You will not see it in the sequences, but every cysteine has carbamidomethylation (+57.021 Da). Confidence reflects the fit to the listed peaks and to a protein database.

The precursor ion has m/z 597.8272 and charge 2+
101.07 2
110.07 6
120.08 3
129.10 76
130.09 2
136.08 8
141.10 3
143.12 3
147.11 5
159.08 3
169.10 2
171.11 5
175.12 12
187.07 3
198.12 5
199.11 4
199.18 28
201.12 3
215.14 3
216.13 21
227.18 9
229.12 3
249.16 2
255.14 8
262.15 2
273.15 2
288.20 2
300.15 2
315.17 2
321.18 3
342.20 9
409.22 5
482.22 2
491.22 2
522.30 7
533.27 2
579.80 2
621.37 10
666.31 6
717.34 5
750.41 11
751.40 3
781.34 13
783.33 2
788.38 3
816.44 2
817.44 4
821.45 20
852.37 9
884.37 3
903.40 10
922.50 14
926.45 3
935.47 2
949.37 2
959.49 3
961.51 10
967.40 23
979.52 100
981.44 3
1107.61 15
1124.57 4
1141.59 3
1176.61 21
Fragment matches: 175.12 -> y1, 262.15 -> y2, 409.22 -> y3, 522.30 -> y4, 621.37 -> y5, 750.41 -> y6, 821.45 -> y7, 922.50 -> y8, 979.52 -> y9, 1107.61 -> y10, 216.13 -> b2, 273.15 -> b3, 961.51 -> y9-H2O, 198.12 -> b2-H2O, 199.11 -> b2-NH3, 255.14 -> b3-H2O, 159.08 -> int(GT), 201.12 -> int(EV-CO), 229.12 -> int(EV), 300.15 -> int(AEV), 342.20 -> int(EVI), 120.08 -> immonium F
Proposed peptide: SKGTAEVIFSR (0.99)
Chemical formula: C52H87N15O17
Cleavages seen: 10 of 10
Observed mass: 1193.640 Da
Order taken from the database: none

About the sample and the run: Organism(s): Nicotiana benthamiana. Sample conditions: material: leaf nuclear fractions and isolated Cajal bodies; extract: fluorescence-activated sorted nuclei and particles, crosslink reversed; method: label-free, Orbitrap Exploris 480, top20 HCD; pooled peak list. Digestion was done with trypsin. Multiply charged fragments may be listed at their singly charged m/z, since the data were charge-deconvoluted.